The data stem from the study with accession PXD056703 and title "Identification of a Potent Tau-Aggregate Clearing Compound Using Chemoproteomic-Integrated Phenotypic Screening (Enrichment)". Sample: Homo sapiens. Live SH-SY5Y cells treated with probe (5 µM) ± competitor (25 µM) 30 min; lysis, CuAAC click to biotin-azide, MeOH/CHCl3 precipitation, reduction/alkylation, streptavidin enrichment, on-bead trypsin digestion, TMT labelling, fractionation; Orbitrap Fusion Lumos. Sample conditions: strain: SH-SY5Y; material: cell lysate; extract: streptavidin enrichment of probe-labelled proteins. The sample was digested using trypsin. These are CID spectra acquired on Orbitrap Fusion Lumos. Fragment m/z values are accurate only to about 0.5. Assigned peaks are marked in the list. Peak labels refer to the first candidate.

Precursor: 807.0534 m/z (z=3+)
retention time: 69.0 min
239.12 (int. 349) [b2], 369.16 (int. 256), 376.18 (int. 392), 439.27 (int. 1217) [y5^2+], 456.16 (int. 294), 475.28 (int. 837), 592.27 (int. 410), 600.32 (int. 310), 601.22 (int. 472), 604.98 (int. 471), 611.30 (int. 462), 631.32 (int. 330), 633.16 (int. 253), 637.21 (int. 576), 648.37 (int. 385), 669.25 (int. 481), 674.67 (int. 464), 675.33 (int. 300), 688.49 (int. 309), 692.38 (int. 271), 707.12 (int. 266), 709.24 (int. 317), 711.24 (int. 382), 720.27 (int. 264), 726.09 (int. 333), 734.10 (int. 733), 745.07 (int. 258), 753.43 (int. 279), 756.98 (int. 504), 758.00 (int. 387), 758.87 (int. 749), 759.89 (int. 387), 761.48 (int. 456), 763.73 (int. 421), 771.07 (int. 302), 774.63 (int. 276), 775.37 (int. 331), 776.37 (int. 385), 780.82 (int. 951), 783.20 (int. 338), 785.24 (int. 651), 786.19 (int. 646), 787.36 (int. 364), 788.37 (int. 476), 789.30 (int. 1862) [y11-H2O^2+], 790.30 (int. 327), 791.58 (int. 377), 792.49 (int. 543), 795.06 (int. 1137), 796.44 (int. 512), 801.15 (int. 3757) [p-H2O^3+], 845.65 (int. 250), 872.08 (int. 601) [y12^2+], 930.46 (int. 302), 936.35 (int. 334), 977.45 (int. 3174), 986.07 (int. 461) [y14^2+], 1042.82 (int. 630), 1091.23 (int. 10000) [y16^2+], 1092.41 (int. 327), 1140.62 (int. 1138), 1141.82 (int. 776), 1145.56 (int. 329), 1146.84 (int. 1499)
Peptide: HTPLVEFEEEESDK(tmt)RESE - confident, 99%
Formula: C100[13C]4H160N25[15N]O40 | Calculated mass: 2418.1390 Da | Cleavages seen: 4 of 17 | From protein: Methylcrotonoyl-CoA carboxylase subunit alpha, mitochondrial (MCCC1, Q96RQ3) | Protein positions: 708-725 | Protein's organism: Homo sapiens | Residues the ladder does not order: H1-T2, P3-L4, V5-E6, F7-D13, K14-E18